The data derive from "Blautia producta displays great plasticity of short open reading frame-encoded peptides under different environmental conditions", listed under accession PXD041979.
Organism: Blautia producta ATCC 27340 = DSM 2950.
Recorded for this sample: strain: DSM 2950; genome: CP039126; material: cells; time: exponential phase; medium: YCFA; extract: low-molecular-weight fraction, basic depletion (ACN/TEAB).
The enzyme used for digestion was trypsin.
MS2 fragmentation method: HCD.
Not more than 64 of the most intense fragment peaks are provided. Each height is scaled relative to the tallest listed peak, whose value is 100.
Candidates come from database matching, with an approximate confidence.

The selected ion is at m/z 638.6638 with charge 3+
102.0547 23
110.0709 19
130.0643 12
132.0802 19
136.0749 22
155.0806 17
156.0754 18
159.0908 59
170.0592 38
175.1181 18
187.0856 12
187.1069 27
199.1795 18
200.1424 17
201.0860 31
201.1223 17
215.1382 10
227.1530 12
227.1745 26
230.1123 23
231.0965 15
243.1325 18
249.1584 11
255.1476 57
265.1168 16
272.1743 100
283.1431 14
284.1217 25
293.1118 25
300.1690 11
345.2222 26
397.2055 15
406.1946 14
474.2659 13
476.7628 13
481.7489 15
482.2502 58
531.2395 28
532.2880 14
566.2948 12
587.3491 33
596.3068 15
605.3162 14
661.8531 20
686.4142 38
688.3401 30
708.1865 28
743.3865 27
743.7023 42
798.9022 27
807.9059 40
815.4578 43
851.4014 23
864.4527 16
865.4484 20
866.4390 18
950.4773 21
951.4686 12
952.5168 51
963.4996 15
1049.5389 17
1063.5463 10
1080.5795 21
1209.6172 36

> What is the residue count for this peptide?
Peptide length = 15 residues.

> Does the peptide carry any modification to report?
Modifications to report: none.

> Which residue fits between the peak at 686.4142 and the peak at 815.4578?
Spacing 129.0436 -> glutamate (E), residue mass 129.0426.

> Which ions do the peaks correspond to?
272.1743,a2
159.0908,immonium W
952.5168,y8
815.4578,y7
807.9059,y13++
686.4142,y6
1209.6172,y10
587.3491,y5
743.3865,y12++
798.9022,y13-H2O++
345.2222,y3
293.1118,int. EY
102.0547,immonium E
136.0749,immonium Y
1080.5795,y9
661.8531,y11++
110.0709,immonium H
243.1325,int. IE
175.1181,y1
265.1168,int. EY-CO
864.4527,y14++
596.3068,y10-H2O++
605.3162,y10++
406.1946,int. IEY
474.2659,y4
476.7628,y8++
300.1690,b2
1063.5463,y9-NH3
215.1382,int. IE-CO

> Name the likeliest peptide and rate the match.
WIEYIEQHEVLEGLR - confident

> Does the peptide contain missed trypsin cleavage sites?
None were missed.

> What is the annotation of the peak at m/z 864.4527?
The m/z 864.4527 peak is y14++, meaning the last 14 residues (IEYIEQHEVLEGLR), charge 2+.